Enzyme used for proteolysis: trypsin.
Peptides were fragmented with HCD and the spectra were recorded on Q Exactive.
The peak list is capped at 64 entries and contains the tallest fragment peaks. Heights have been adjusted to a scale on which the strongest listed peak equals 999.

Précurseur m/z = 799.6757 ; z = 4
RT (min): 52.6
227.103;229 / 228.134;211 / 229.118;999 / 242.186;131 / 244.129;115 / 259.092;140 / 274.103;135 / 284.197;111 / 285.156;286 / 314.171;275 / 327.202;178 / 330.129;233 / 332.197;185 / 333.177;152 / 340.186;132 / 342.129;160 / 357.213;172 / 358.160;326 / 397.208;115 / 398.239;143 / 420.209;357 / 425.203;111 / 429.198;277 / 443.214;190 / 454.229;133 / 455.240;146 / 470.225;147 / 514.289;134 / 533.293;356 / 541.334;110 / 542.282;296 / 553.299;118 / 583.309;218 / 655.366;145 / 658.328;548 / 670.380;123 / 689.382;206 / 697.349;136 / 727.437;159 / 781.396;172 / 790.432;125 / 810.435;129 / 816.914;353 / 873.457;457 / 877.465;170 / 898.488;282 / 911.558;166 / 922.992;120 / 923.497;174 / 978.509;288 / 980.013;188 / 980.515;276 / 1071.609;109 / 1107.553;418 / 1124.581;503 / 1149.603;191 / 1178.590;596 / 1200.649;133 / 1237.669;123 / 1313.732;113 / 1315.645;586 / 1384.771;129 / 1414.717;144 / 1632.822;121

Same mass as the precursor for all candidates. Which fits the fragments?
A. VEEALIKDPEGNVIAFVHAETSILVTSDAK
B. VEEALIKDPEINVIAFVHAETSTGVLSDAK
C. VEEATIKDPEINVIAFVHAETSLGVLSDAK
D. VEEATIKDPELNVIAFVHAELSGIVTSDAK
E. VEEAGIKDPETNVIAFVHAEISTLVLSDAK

Candidate B. Matches (b and y ions) = 10 for A, 27 for B, 7 for C, 7 for D and 6 for E.

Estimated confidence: 0.99
Interpreted peaks: 227.103 is int PE, 228.134 is int IN, 229.118 is b2, 242.186 is int IK, 244.129 is int KD, 259.092 is int EE, 274.103 is int SDA, 284.197 is int VIA, 314.171 is int EAL, 327.202 is int INV, 330.129 is int EEA, 332.197 is int IAF, 333.177 is y3, 340.186 is int PEI, 342.129 is int DPE, 357.213 is int IKD, 358.160 is b3, 398.239 is int NVIA, 420.209 is y4, 429.198 is b4, 443.214 is int EEAL, 454.229 is int PEIN, 455.240 is int AFVH, 470.225 is int KDPE, 514.289 is a5, 533.293 is y5, 542.282 is b5, 553.299 is int PEINV, 655.366 is b6, 658.328 is y13++, 689.382 is y7, 781.396 is y15++, 790.432 is y8, 816.914 is y16++, 873.457 is y17++, 877.465 is y9, 898.488 is b8, 922.992 is y18++, 923.497 is y18++ iso1, 978.509 is y10, 980.013 is y19++, 980.515 is y19++ iso1, 1107.553 is y11, 1124.581 is b10, 1149.603 is y22++, 1178.590 is y12, 1237.669 is b11, 1315.645 is y13, 1414.717 is y14, 1632.822 is y16